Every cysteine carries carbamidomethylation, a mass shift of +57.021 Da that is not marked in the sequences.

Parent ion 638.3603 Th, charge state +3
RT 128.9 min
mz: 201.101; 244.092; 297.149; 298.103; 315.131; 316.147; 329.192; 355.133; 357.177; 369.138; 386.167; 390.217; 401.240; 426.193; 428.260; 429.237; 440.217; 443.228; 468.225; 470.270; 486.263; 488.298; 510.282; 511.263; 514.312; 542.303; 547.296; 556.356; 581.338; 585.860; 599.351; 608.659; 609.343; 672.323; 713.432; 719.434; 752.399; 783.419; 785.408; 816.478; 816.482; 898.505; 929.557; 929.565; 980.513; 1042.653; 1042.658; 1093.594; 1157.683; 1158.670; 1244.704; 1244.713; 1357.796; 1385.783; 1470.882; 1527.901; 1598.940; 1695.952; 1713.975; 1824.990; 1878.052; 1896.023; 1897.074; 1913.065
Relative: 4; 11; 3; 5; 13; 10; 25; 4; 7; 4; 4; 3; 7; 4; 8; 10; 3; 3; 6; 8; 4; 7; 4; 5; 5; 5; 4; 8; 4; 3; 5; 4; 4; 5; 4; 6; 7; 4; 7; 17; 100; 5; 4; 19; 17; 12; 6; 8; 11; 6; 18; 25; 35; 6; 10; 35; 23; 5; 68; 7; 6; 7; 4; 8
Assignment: AQDAGLLSDIIPYKVPGR, near certain, 99%
Monoisotopic mass: 1912.0418 Da | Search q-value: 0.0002 | Neutral mass: 1912.059 Da | Order taken from the database: A1-Q2, P16-R18
Fragment annotation:
y16	1713.975
y14	1527.901
y12	1357.796
y3	329.192
y15	1598.940
y11	1244.704
y7	816.478
b3	315.131
y9	1042.653
y10	1157.683
internal-LLSD	429.237
y13	1470.882
p	1913.065
y5	556.356
y4	428.260
y17-NH3	1824.990
internal-DAGL	357.177
y6	719.434
b3-NH3	298.103
y16-H2O	1695.952
y8	929.557
b4	386.167
b4-NH3	369.138

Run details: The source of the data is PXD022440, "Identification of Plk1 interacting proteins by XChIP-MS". Biological source: Xenopus laevis. The sample: material: chromatin immunoprecipitate from sperm nuclei replicated in egg extract; extract: formaldehyde cross-linked chromatin immunoprecipitation, in-gel tryptic digest. The digest was prepared with trypsin. Instrument for these spectra: TripleTOF 4600.